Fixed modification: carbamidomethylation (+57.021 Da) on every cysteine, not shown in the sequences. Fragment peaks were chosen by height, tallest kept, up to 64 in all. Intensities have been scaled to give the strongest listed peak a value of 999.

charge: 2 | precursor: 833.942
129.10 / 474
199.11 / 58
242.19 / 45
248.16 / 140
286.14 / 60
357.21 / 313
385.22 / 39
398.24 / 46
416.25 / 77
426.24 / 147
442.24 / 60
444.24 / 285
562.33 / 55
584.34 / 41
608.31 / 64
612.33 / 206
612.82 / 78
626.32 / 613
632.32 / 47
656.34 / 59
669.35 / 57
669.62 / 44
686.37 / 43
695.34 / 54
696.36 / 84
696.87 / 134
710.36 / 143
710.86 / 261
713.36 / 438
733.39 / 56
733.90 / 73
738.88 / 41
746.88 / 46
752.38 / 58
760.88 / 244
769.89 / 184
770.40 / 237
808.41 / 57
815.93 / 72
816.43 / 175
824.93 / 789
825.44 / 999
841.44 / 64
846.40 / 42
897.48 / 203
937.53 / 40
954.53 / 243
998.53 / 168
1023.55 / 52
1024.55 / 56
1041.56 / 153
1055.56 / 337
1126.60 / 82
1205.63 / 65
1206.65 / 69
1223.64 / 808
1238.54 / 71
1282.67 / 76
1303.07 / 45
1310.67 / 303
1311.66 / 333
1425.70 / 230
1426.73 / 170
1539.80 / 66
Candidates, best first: {"KLDSPAGTALSPSGHTK": "99%"}
Mods: none
Theoretical neutral mass: 1665.8686 Da
Share of listed intensity explained: 78%
Bond coverage: 15 of 16
From protein: Pyrroline-5-carboxylate reductase 1, mitochondrial (PYCR1, P32322)
Position in protein: 291-307
Neutral mass: 1665.869 Da
Residues whose order the peaks leave open: P12-S13
Fragment matches:
y1-18: 129.10
b2: 242.19
y2: 248.16
b3: 357.21
y3: 385.22
a4: 416.25
b4-18: 426.24
y4: 442.24
b4: 444.24
y6-18: 608.31
b6: 612.33
y6: 626.32
b7: 669.35
y7-18: 695.34
b15^2: 710.36
y7: 713.36
b16^2: 760.88
y16^2: 769.89
b8: 770.40
precursor-18^2: 824.93
precursor-17^2: 825.44
b9: 841.44
y9: 897.48
b10: 954.53
y10: 998.53
b11-18: 1023.55
b11-18+i: 1024.55
b11: 1041.56
y11: 1055.56
y12: 1126.60
y13-18: 1205.63
y13-18+i: 1206.65
y13: 1223.64
b14: 1282.67
y14: 1310.67
y15: 1425.70

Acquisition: The sample material stems from Homo sapiens. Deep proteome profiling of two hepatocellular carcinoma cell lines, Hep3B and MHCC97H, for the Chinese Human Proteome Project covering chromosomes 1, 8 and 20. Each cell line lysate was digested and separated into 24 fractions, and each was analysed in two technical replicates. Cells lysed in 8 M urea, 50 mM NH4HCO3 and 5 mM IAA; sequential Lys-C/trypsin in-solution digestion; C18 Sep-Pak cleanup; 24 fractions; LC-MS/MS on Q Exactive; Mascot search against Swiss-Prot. Sample details: run type: fraction series; strain: Hep3B; material: cells; health: hepatocellular carcinoma; method: Q Exactive, data-dependent LC-MS/MS; fraction: fraction 3. Fragmentation used: HCD.